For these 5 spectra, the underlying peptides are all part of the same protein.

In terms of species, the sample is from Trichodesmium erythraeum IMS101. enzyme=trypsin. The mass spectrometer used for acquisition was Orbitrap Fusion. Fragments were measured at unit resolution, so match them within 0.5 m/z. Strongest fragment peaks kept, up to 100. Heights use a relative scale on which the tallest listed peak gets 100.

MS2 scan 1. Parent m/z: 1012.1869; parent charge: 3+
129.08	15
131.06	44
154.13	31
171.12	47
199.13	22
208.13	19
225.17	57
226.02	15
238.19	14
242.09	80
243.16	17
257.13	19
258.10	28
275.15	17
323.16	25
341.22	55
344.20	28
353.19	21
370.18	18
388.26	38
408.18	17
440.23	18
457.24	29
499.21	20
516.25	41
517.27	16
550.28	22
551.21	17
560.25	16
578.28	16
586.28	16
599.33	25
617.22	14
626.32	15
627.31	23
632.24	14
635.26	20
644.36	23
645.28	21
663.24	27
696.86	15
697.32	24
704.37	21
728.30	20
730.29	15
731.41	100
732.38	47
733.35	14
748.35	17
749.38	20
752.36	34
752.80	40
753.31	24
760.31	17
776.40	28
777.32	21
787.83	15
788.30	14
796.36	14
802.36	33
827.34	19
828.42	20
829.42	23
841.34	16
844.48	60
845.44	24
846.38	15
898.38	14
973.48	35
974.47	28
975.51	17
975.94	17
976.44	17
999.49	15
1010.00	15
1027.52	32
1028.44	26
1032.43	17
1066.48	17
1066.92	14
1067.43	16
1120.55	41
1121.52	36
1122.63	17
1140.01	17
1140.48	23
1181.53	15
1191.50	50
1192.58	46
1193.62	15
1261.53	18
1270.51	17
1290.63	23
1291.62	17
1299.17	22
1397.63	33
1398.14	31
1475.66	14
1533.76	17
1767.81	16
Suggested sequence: IQPTGPYFLGGHSFGGQVAFEISQQLQK
Certainty: 99%
Explained peaks:
y2 275.15
y3 388.26
y4 516.25
y5 644.36
y6 731.41
y7 844.48
y8 973.48
y9 1120.55
y10 1191.50
y11 1290.63
y13 1475.66
y19^2 1010.00
y20^2 1066.48
y21^2 1140.01
y21^3 760.31
y26^2 1397.63
b2 242.09
b4 440.23
b14^2 752.36
y1-H2O 129.08
y2-H2O 257.13
y2-NH3 258.10
y3-H2O 370.18
y4-NH3 499.21
y5-H2O 626.32
y5-NH3 627.31
b9-H2O 999.49
b12^2 or y17^3 635.26
y4 M+1 517.27
y6 M+1 732.38
y7 M+1 845.44
y9 M+1 1121.52
y10 M+1 1192.58
y11 M+1 1291.62

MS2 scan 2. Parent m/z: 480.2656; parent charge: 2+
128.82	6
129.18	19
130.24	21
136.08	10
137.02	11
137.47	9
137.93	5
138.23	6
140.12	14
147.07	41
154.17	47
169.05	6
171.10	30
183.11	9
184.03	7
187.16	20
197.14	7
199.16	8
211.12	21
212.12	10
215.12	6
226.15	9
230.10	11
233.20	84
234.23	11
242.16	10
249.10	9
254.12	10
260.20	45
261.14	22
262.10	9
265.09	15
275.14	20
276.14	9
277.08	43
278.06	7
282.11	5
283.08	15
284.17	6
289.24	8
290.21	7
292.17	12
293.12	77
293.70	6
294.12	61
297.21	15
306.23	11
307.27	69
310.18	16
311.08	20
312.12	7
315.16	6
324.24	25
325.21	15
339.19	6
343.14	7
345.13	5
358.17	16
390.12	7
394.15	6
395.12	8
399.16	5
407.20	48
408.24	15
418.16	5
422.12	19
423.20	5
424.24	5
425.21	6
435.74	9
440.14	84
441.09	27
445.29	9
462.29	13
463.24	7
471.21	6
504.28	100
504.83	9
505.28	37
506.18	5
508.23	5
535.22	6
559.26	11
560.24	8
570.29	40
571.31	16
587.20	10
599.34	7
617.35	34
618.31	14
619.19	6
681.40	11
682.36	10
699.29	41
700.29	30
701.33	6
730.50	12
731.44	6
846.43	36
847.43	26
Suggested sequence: LFEYFLK
Certainty: 99%
Explained peaks:
y1 147.07
y2 260.20
y3 407.20
y4 570.29
y5 699.29
y6 846.43
b2 261.14
b3 390.12
y2-H2O 242.16
b4-H2O 535.22
a2 233.20
p-H2O^2 471.21
Imm-Y 136.08
y3 M+1 408.24
y4 M+1 571.31

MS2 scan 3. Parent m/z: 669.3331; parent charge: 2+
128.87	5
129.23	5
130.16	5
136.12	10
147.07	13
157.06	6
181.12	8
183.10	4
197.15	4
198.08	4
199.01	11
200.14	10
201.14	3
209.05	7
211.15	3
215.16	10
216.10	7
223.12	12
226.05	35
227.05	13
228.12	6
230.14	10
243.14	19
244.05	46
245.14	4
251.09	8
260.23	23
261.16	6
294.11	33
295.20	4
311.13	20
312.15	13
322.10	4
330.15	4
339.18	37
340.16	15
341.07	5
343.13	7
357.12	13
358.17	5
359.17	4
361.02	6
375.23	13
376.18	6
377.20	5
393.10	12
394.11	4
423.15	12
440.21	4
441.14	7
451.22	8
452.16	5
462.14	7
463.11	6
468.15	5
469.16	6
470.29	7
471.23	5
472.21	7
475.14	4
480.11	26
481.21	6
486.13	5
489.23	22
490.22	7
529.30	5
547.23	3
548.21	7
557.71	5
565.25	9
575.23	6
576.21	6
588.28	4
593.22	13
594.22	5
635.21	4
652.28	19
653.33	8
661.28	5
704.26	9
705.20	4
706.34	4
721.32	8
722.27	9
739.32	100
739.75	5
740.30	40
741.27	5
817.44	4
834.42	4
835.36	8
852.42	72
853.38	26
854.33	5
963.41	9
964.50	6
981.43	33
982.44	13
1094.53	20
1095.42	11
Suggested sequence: ENLEISYNDLK
Certainty: 99%
Explained peaks:
y1 147.07
y2 260.23
y3 375.23
y4 489.23
y5 652.28
y6 739.32
y7 852.42
y8 981.43
y9 1094.53
b2 244.05
b3 357.12
b4 486.13
b8 963.41
y2-NH3 243.14
y4-NH3 472.21
y6-H2O 721.32
y6-NH3 722.27
y7-H2O 834.42
y7-NH3 835.36
b2-H2O 226.05
b3-H2O 339.18
b4-H2O 468.15
b4-NH3 469.16
Imm-Y 136.12
y4 M+1 490.22
y5 M+1 653.33
y7 M+1 853.38
y8 M+1 982.44
y9 M+1 1095.42

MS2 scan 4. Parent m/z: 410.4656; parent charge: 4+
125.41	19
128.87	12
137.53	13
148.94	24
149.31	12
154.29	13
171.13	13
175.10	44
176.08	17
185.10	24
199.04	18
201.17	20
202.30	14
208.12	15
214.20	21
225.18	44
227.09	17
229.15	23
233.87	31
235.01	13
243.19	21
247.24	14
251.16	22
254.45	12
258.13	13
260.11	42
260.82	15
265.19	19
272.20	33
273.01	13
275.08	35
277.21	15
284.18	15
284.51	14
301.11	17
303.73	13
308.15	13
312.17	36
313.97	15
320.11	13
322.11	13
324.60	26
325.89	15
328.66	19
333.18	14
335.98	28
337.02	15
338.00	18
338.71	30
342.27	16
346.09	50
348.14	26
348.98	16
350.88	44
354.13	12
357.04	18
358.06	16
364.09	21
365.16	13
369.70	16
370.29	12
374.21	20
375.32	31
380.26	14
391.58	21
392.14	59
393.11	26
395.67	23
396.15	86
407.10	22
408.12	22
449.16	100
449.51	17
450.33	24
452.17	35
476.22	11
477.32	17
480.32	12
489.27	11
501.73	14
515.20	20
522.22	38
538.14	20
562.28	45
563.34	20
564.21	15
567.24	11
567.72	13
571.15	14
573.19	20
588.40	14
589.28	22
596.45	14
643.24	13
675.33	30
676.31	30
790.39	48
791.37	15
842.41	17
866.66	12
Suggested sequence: MQFDTLIDLLHHR
Certainty: 99%
Explained peaks:
y1 175.10
y2 312.17
y3 449.16
y3^2 225.18
y4 562.28
y5 675.33
y6 790.39
y6^2 396.15
y7^2 452.17
b2 260.11
b3 407.10
b4 522.22
y4 M+1 563.34
y6 M+1 791.37

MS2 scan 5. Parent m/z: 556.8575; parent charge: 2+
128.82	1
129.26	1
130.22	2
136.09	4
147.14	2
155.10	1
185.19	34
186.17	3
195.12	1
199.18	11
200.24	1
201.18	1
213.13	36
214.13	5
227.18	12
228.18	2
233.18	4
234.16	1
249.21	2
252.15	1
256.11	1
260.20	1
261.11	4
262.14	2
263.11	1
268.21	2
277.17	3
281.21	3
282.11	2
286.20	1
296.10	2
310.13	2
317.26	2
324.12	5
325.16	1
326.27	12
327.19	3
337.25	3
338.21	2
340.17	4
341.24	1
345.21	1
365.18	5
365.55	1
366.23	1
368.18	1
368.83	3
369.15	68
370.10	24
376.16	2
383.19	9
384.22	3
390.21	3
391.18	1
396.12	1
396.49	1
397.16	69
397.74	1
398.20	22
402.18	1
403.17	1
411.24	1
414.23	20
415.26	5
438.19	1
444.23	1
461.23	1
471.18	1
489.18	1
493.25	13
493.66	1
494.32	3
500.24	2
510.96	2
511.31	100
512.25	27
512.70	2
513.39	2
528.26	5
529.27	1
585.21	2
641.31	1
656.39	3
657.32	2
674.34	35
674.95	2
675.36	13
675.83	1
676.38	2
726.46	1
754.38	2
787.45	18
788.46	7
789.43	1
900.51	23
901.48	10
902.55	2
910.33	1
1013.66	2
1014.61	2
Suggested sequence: VLLLYPPGLK
Certainty: 99%
Explained peaks:
y1 147.14
y3 317.26
y4 414.23
y5 511.31
y6 674.34
y7 787.45
y8 900.51
y9 1013.66
b2 213.13
b3 326.27
y5-H2O 493.25
y6-H2O 656.39
a2 185.19
Imm-Y 136.09
y4 M+1 415.26
y5 M+1 512.25
y7 M+1 788.46
y8 M+1 901.48
y9 M+1 1014.61

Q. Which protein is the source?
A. AMP-dependent synthetase and ligase (Tery_2109, Q113H9).

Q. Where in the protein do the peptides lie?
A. MQFDTLIDLLHHR (1-13), VLLLYPPGLK (62-71), IQPTGPYFLGGHSFGGQVAFEISQQLQK (773-800), LFEYFLK (838-844), ENLEISYNDLK (845-855).

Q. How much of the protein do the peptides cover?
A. The coverage comes to 69 of 991 residues, or 7%.